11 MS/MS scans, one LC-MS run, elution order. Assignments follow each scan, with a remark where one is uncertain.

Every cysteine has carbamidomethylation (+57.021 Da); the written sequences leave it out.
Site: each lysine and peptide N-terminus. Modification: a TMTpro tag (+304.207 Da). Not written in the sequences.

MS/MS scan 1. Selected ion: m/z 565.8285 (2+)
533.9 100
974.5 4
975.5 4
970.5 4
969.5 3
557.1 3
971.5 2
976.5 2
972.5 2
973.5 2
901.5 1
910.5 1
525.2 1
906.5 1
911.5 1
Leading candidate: unknown

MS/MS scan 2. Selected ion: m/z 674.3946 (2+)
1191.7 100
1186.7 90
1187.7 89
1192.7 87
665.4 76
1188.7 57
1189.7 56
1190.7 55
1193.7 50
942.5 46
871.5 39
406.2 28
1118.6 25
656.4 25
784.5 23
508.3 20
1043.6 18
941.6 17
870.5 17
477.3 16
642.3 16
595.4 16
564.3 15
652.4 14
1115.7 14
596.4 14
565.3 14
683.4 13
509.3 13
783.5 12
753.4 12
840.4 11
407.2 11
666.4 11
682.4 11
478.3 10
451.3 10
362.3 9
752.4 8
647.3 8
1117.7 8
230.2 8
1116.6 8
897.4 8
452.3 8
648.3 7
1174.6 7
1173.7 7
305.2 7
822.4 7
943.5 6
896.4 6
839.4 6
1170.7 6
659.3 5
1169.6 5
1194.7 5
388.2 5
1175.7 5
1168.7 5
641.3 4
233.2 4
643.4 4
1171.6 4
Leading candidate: TASTSSGK at M+1 (fairly high, 90%)
Calculated mass: 1345.7698 Da | Share of listed intensity explained: 15% | Residues the ladder does not order: none
Labelled peaks:
1191.7 100 [?]
1186.7 90 [?]
1187.7 89 [?]
1192.7 87 [?]
665.4 76 [?]
1188.7 57 [?]
1189.7 56 [?]
1190.7 55 [?]
1193.7 50 [?]
942.5 46 [?]
871.5 39 [?]
406.2 28 [b1]
1118.6 25 [?]
656.4 25 [?]
784.5 23 [?]
508.3 20 [y2]
1043.6 18 [?]
941.6 17 [y7]
870.5 17 [y6]
477.3 16 [b2]
642.3 16 [?]
595.4 16 [y3]
564.3 15 [b3]
652.4 14 [?]
1115.7 14 [?]
596.4 14 [?]
565.3 14 [?]
683.4 13 [?]
509.3 13 [?]
783.5 12 [y5]
753.4 12 [?]
840.4 11 [?]
407.2 11 [?]
666.4 11 [?]
682.4 11 [y4]
478.3 10 [?]
451.3 10 [y1]
362.3 9 [?]
752.4 8 [b5]
647.3 8 [b4-H2O]
1117.7 8 [?]
230.2 8 [?]
1116.6 8 [?]
897.4 8 [?]
452.3 8 [?]
648.3 7 [?]
1174.6 7 [?]
1173.7 7 [?]
305.2 7 [?]
822.4 7 [b6-NH3]
943.5 6 [?]
896.4 6 [b7]
839.4 6 [b6]
1170.7 6 [?]
659.3 5 [?]
1169.6 5 [?]
1194.7 5 [?]
388.2 5 [?]
1175.7 5 [?]
1168.7 5 [?]
641.3 4 [?]
233.2 4 [?]
643.4 4 [?]
1171.6 4 [?]

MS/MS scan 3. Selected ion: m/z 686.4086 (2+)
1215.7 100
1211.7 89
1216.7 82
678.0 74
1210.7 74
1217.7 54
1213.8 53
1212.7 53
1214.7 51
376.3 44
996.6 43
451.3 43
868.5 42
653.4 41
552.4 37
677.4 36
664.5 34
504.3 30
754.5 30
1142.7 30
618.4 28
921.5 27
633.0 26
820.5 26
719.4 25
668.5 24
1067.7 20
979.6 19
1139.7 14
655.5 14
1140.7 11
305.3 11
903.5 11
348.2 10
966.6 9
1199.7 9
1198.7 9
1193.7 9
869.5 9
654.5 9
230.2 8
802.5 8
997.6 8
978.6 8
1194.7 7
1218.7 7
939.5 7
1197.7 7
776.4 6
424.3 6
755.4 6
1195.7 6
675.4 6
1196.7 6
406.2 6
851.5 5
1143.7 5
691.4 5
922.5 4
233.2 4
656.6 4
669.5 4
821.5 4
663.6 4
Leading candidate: AQNTTTK (fairly high, 95%)
Calculated mass: 1370.8015 Da | Share of listed intensity explained: 37% | Residues the ladder does not order: none
Labelled peaks:
1215.7 100 [?]
1211.7 89 [?]
1216.7 82 [?]
678.0 74 [?]
1210.7 74 [?]
1217.7 54 [?]
1213.8 53 [?]
1212.7 53 [?]
1214.7 51 [?]
376.3 44 [b1]
996.6 43 [y6]
451.3 43 [y1]
868.5 42 [y5]
653.4 41 [y3]
552.4 37 [y2]
677.4 36 [precursor-H2O 2+]
664.5 34 [?]
504.3 30 [b2]
754.5 30 [y4]
1142.7 30 [?]
618.4 28 [b3]
921.5 27 [b6]
633.0 26 [?]
820.5 26 [b5]
719.4 25 [b4]
668.5 24 [?]
1067.7 20 [?]
979.6 19 [y6-NH3]
1139.7 14 [?]
655.5 14 [?]
1140.7 11 [?]
305.3 11 [?]
903.5 11 [b6-H2O]
348.2 10 [a1]
966.6 9 [?]
1199.7 9 [?]
1198.7 9 [?]
1193.7 9 [?]
869.5 9 [y5 isotope]
654.5 9 [y3 isotope]
230.2 8 [?]
802.5 8 [b5-H2O]
997.6 8 [y6 isotope]
978.6 8 [y6-H2O]
1194.7 7 [?]
1218.7 7 [?]
939.5 7 [?]
1197.7 7 [?]
776.4 6 [?]
424.3 6 [?]
755.4 6 [y4 isotope]
1195.7 6 [?]
675.4 6 [?]
1196.7 6 [?]
406.2 6 [?]
851.5 5 [y5-NH3]
1143.7 5 [?]
691.4 5 [a4]
922.5 4 [b6 isotope]
233.2 4 [?]
656.6 4 [?]
669.5 4 [?]
821.5 4 [b5 isotope]
663.6 4 [?]

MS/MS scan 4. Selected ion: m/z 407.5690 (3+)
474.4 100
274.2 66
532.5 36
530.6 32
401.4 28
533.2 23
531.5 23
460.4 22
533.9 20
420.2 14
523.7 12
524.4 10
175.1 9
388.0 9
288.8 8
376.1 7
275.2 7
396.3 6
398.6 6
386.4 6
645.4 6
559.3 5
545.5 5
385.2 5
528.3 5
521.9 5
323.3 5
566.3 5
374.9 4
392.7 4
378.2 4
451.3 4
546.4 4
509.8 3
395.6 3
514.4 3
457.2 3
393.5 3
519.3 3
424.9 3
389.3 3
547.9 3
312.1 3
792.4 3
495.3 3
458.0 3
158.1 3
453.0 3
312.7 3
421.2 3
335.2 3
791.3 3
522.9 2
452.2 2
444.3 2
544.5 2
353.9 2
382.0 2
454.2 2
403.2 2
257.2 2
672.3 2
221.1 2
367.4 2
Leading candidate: DRLEEVR (fairly high, 90%)
Calculated mass: 1219.6845 Da | Share of listed intensity explained: 47% | Residues the ladder does not order: none
Labelled peaks:
474.4 100 [b5 2+]
274.2 66 [y2]
532.5 36 [y4]
530.6 32 [?]
401.4 28 [?]
533.2 23 [?]
531.5 23 [?]
460.4 22 [?]
533.9 20 [?]
420.2 14 [b1]
523.7 12 [b6 2+]
524.4 10 [?]
175.1 9 [y1]
388.0 9 [?]
288.8 8 [b2 2+]
376.1 7 [?]
275.2 7 [?]
396.3 6 [?]
398.6 6 [?]
386.4 6 [?]
645.4 6 [y5]
559.3 5 [b2-NH3]
545.5 5 [?]
385.2 5 [y3-H2O]
528.3 5 [?]
521.9 5 [?]
323.3 5 [y5 2+]
566.3 5 [?]
374.9 4 [?]
392.7 4 [?]
378.2 4 [?]
451.3 4 [?]
546.4 4 [?]
509.8 3 [?]
395.6 3 [?]
514.4 3 [?]
457.2 3 [?]
393.5 3 [?]
519.3 3 [?]
424.9 3 [?]
389.3 3 [?]
547.9 3 [?]
312.1 3 [?]
792.4 3 [?]
495.3 3 [?]
458.0 3 [?]
158.1 3 [y1-NH3]
453.0 3 [?]
312.7 3 [?]
421.2 3 [b1 isotope]
335.2 3 [?]
791.3 3 [?]
522.9 2 [?]
452.2 2 [?]
444.3 2 [?]
544.5 2 [?]
353.9 2 [?]
382.0 2 [?]
454.2 2 [?]
403.2 2 [y3]
257.2 2 [?]
672.3 2 [?]
221.1 2 [?]
367.4 2 [?]

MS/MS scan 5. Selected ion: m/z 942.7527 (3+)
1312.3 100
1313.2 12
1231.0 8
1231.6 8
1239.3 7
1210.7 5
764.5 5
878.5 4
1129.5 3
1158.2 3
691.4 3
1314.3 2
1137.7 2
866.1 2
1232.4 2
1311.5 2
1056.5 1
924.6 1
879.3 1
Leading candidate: none found

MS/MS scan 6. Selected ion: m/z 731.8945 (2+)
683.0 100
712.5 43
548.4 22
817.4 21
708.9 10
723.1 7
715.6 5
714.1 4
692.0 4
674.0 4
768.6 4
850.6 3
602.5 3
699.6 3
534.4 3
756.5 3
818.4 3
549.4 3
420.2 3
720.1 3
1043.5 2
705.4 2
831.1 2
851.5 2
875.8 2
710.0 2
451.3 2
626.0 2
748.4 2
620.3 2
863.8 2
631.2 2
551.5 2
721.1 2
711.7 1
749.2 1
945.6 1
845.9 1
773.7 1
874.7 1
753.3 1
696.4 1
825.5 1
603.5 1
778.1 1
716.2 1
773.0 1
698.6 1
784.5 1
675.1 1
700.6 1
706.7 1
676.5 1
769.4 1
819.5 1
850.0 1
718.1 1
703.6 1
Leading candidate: unassigned

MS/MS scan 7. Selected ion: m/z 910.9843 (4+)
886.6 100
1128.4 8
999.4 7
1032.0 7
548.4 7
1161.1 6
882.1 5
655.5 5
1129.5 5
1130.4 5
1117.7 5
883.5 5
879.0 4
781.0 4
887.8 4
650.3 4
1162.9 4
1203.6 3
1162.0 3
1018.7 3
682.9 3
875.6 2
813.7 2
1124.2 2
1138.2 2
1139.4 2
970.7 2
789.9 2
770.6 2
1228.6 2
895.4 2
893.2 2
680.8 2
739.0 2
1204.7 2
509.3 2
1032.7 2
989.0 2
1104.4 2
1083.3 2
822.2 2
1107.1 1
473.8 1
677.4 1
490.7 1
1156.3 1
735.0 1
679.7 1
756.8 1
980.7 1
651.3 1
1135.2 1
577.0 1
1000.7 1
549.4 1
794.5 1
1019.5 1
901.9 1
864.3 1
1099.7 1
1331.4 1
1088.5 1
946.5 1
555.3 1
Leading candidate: unassigned

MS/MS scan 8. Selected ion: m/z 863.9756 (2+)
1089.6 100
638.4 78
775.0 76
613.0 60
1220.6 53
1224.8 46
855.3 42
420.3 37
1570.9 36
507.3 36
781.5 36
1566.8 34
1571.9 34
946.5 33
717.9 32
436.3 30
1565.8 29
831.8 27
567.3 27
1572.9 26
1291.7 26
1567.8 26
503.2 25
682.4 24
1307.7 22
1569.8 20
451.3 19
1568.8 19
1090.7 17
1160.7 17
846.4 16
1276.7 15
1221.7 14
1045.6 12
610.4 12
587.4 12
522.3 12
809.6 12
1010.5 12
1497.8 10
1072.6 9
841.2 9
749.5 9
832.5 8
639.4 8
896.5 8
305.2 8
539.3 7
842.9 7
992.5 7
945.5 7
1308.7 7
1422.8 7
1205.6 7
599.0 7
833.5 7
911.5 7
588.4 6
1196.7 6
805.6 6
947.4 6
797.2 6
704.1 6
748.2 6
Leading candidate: MAPLNDVCAK (fairly high, 95%)
Calculated mass: 1725.9403 Da | Share of listed intensity explained: 28% | Residues the ladder does not order: P3-L4
Labelled peaks:
1089.6 100 [?]
638.4 78 [?]
775.0 76 [?]
613.0 60 [?]
1220.6 53 [y8]
1224.8 46 [?]
855.3 42 [precursor-H2O 2+]
420.3 37 [?]
1570.9 36 [?]
507.3 36 [b2]
781.5 36 [y4]
1566.8 34 [?]
1571.9 34 [?]
946.5 33 [b6]
717.9 32 [?]
436.3 30 [b1]
1565.8 29 [?]
831.8 27 [?]
567.3 27 [?]
1572.9 26 [?]
1291.7 26 [y9]
1567.8 26 [?]
503.2 25 [?]
682.4 24 [y3]
1307.7 22 [?]
1569.8 20 [?]
451.3 19 [y1]
1568.8 19 [?]
1090.7 17 [?]
1160.7 17 [?]
846.4 16 [?]
1276.7 15 [b9]
1221.7 14 [y8 isotope]
1045.6 12 [b7]
610.4 12 [?]
587.4 12 [?]
522.3 12 [y2]
809.6 12 [?]
1010.5 12 [y6]
1497.8 10 [?]
1072.6 9 [?]
841.2 9 [?]
749.5 9 [?]
832.5 8 [?]
639.4 8 [?]
896.5 8 [y5]
305.2 8 [?]
539.3 7 [?]
842.9 7 [?]
992.5 7 [y6-H2O]
945.5 7 [?]
1308.7 7 [?]
1422.8 7 [?]
1205.6 7 [b8]
599.0 7 [?]
833.5 7 [?]
911.5 7 [?]
588.4 6 [?]
1196.7 6 [?]
805.6 6 [?]
947.4 6 [b6 isotope]
797.2 6 [?]
704.1 6 [?]
748.2 6 [?]

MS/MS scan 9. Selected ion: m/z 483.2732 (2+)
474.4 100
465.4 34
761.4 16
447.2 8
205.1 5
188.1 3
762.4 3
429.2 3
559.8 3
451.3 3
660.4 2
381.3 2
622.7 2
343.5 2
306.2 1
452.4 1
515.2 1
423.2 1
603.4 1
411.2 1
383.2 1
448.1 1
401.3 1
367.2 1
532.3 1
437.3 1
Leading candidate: no peptide assigned

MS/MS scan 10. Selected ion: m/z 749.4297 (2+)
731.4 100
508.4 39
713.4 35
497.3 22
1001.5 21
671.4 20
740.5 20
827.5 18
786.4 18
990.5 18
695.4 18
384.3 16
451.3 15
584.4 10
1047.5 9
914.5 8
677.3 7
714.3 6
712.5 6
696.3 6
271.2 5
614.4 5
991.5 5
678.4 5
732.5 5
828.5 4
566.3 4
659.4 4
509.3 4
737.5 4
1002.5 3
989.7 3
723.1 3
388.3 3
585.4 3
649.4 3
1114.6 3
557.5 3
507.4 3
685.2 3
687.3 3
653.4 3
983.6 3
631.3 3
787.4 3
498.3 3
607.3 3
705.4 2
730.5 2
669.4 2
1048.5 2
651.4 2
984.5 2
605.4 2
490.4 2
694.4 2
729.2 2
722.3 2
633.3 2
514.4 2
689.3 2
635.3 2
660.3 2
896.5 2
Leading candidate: no confident match

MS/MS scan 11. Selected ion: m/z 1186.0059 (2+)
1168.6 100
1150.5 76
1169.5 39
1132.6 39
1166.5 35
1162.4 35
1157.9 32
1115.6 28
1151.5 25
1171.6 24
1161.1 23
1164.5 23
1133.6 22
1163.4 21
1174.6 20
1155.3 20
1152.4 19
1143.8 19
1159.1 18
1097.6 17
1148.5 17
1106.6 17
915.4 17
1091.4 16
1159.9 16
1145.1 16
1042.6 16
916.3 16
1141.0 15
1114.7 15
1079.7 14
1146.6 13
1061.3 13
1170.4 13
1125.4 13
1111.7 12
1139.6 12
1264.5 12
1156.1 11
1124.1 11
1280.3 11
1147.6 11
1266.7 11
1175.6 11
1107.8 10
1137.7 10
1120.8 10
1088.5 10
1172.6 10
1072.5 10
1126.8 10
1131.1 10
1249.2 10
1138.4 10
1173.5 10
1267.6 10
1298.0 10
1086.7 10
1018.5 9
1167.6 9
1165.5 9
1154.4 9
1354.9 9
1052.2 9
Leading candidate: no confident match

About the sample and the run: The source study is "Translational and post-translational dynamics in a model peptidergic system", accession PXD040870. Taxonomy: Rattus norvegicus. Proteome and phosphoproteome of rat supraoptic nucleus (neuronal cell bodies) and neurointermediate lobe (axonal terminals) were compared between control rats and rats water-deprived for 48 hours. Samples were TMTpro 16-plex labelled, pooled and fractionated by high pH reversed-phase chromatography before LC-MS/MS. Tissue lysed, trypsin digested, TMTpro 16-plex labelled and pooled; high pH reversed-phase fractionation (20 fractions) or TiO2/FeNTA phosphopeptide enrichment; nano-LC Orbitrap Fusion Lumos, SPS-MS3. Recorded for this sample: strain: Sprague Dawley; material: supraoptic nucleus (neuronal cell bodies); group: treatments mixed within TMT plex: control and 48 h water deprivation; fraction: 13. Digestion: trypsin. Setup: Orbitrap Fusion Lumos, CID. Low-resolution MS/MS; allow 0.5 m/z on fragment masses.